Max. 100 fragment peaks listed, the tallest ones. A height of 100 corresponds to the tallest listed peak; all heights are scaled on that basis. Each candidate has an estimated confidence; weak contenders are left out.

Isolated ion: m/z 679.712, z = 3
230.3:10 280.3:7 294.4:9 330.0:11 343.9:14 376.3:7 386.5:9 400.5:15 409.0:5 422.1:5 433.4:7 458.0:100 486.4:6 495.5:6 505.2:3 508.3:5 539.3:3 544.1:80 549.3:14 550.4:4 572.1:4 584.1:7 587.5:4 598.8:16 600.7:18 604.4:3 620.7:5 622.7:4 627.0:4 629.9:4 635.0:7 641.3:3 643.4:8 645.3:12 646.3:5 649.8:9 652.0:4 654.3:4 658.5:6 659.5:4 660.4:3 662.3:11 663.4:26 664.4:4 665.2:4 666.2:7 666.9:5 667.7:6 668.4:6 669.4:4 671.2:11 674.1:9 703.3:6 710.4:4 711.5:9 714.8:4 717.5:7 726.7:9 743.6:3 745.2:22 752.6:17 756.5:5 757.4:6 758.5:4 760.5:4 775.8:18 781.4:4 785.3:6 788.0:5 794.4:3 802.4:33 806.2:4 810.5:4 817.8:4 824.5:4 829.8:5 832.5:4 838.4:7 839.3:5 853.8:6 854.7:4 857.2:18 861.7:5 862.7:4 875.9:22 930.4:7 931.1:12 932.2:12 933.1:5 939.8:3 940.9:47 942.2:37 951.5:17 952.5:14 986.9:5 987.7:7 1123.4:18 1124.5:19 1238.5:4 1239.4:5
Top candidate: (+229.16)-K(+229.16)VIDGDLC(+57.02)ENFLR (99%)
Explained intensity: 39%
Bonds covered: 9 of 12
Source protein: Pre-mRNA-splicing factor RSE1 (RSE1, Q04693)
Protein positions: 1316-1328
Species: Saccharomyces cerevisiae
Annotated peaks:
294.4 b1^2
343.9 b2^2
400.5 b3^2
458.0 b4^2
544.1 b6^2
549.3 y4
550.4 y4 isotope
587.5 b1
600.7 b7^2
658.5 a2
674.1 precursor-18^3
745.2 b9^2
802.4 b10^2
838.4 y6
875.9 b11^2
951.5 y7
1123.4 y9
1238.5 y10

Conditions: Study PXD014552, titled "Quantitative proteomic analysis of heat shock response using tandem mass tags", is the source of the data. The sample originates from Saccharomyces cerevisiae. Recorded for this sample: run type: fraction series; method: TMT 2-plex, multinotch SPS-MS3, Orbitrap Fusion; fraction: super-fraction 7. The fragment scans are low resolution (about ±0.5 m/z).